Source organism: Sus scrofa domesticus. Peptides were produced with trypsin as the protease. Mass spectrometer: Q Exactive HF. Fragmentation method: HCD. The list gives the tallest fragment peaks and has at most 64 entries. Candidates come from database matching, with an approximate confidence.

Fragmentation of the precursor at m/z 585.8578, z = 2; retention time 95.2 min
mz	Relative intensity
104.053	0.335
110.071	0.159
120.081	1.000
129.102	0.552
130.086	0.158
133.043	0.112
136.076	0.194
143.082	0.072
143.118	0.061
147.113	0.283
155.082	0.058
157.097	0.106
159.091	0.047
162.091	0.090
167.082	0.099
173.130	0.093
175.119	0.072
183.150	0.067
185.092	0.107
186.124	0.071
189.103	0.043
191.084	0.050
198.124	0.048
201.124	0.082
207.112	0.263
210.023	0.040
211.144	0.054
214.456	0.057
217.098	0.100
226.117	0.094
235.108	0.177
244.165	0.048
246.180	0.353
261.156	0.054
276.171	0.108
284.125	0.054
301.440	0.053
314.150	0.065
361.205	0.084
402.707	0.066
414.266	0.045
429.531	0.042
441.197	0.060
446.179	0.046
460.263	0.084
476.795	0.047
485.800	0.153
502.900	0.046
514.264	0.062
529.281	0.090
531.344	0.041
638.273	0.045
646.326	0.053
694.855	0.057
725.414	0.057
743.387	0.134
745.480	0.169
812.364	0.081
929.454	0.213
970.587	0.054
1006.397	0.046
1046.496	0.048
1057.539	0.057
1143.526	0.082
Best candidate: LSPQTLTAIVK (confidence 0.99)
Mods: none; Molecular formula: C53H95N13O16; Theoretical neutral mass: 1169.7020 Da; Precursor mass error: -0.8 ppm; Matched intensity: 27%; Backbone bonds with an ion: 5 of 10; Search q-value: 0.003; Observed mass: 1169.701 Da
Ion assignments: 129.102 -> y1-H2O, 130.086 -> y1-NH3, 147.113 -> y1, 173.130 -> a2, 201.124 -> b2, 246.180 -> y2, 476.795 -> y9-H2O++, 485.800 -> y9++, 531.344 -> y5, 745.480 -> y7, 970.587 -> y9